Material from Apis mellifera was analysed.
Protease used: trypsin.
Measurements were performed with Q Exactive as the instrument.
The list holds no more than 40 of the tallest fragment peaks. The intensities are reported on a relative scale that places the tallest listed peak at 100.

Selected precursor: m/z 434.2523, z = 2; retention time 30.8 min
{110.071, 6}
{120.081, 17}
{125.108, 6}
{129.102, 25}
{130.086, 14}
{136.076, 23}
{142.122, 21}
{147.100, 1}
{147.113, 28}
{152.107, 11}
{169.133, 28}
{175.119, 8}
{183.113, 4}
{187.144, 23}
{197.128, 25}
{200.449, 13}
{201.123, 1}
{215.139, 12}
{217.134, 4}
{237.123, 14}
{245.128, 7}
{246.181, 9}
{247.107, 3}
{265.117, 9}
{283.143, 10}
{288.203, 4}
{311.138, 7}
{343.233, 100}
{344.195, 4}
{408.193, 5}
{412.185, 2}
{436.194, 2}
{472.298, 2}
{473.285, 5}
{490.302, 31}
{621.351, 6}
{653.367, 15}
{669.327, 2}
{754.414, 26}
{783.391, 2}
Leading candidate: LTYFPVK
Probability: 99%
Lower-ranked matches: none found
Calculated monoisotopic mass: 866.4902 Da
Precursor mass error: -0.2 ppm
Explained intensity: 77%
Bonds covered: 6 of 6
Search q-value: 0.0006
Precursor neutral mass: 866.490 Da
Peak identities:
mz,ion
343.233,y3
490.302,y4
147.113,y1
754.414,y6
197.128,b2-18
129.102,y1-18
136.076,imm. Y
187.144,a2
120.081,imm. F
653.367,y5
130.086,y1-17
237.123,TY-28 internal
215.139,b2
283.143,YF-28 internal
265.117,TY internal
246.181,y2
311.138,YF internal
245.128,FP internal
408.193,YFP internal
217.134,FP-28 internal
344.195,FPV internal
247.107,TY-18 internal
412.185,TYF internal